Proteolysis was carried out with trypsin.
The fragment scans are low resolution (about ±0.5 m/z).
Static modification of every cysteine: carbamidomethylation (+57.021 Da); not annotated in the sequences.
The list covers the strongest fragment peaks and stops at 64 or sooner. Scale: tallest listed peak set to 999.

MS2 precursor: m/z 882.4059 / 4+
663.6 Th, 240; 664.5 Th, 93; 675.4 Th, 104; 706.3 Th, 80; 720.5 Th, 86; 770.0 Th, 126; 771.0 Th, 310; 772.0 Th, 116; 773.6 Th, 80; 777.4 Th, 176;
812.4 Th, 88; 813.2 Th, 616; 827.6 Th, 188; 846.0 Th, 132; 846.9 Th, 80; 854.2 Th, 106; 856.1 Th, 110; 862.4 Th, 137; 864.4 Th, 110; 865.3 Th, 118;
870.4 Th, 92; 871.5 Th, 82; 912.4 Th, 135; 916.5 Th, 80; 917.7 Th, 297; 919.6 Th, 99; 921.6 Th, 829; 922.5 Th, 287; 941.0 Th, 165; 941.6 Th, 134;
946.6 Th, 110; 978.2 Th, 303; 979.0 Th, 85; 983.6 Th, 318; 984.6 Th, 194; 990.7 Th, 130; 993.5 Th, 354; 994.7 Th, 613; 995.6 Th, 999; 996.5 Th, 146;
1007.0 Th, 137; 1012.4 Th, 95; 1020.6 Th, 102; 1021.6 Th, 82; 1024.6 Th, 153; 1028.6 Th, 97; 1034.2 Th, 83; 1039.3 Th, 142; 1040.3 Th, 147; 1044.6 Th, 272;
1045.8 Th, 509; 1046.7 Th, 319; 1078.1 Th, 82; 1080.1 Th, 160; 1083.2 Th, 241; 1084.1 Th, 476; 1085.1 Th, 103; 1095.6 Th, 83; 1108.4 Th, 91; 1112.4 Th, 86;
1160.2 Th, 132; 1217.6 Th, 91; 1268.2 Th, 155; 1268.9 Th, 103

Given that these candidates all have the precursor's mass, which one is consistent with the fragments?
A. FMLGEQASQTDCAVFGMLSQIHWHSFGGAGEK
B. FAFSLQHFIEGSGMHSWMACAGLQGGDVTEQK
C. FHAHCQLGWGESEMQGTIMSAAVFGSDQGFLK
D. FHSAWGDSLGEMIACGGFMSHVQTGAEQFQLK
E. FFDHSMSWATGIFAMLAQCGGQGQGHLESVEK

Answer: A
For the b and y ions, the match counts are 23 for A, 8 for B, 9 for C, 6 for D and 11 for E.

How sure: 0.99
Peak assignments:
y14^2+	771.0
y17^2+	921.6
y19^2+	1044.6
y20^2+	1080.1
y21^2+	1160.2
y21^3+	773.6
y23^2+	1268.2
b6	706.3
b7	777.4
b8	864.4
y22^2+ or b22-H2O^2+	1217.6